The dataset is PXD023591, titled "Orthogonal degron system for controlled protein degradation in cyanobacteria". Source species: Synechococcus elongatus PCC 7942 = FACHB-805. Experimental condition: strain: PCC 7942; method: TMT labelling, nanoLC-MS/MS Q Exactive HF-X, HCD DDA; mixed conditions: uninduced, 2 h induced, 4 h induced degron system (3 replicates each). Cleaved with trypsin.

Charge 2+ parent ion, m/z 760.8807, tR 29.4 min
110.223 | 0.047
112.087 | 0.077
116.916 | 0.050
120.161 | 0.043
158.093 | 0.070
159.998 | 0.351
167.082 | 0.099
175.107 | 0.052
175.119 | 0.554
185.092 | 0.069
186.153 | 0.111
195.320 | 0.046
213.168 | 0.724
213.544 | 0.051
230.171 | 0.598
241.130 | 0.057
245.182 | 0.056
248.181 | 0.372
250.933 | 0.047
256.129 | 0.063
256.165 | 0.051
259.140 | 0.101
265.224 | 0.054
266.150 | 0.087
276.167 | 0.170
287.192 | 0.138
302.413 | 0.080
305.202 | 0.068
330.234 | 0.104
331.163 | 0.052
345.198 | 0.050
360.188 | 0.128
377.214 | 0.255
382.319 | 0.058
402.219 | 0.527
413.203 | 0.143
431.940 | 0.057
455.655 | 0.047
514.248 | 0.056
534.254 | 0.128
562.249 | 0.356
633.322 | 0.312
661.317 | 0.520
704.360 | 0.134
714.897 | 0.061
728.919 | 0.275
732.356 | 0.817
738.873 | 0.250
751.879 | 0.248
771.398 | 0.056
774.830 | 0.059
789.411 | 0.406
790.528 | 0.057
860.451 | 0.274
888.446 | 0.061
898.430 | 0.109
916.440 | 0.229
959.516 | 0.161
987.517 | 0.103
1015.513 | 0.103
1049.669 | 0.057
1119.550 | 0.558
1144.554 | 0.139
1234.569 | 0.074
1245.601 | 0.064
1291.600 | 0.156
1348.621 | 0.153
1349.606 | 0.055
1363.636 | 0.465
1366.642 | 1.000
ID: [TMT6plex]-GDC[Carbamidomethyl]VAPSVETTR
How sure: firm, 99%
Elemental formula: C59[13C]4H106N17[15N]O23S | Precursor error: -2.3 ppm | Backbone bonds with an ion: 10 of 11 | Observed mass: 1519.747 Da
Assignments: 175.119 is y1+, 276.167 is y2+, 377.214 is y3+, 789.411 is y7+, 860.451 is y8+, 959.516 is y9+, 1119.550 is y10+, 1234.569 is y11+, 287.192 is b1+, 402.219 is b2+, 562.249 is b3+, 661.317 is b4+, 732.356 is b5+, 916.440 is b7+, 1015.513 is b8+, 1144.554 is b9+, 1245.601 is b10+, 158.093 is y1-NH3+, 259.140 is y2-NH3+, 360.188 is y3-NH3+, 771.398 is y7-H2O+, 898.430 is b7-H2O+, 534.254 is a3+, 633.322 is a4+, 704.360 is a5+, 888.446 is a7+, 987.517 is a8+, 751.879 is precursor-H2O++, 167.082 is internal PS-H2O, 185.092 is internal PS, 256.129 is internal APS, 413.203 is internal PSVE, 514.248 is internal PSVET, 112.087 is immonium R-NH3, 230.171 is cleaved tag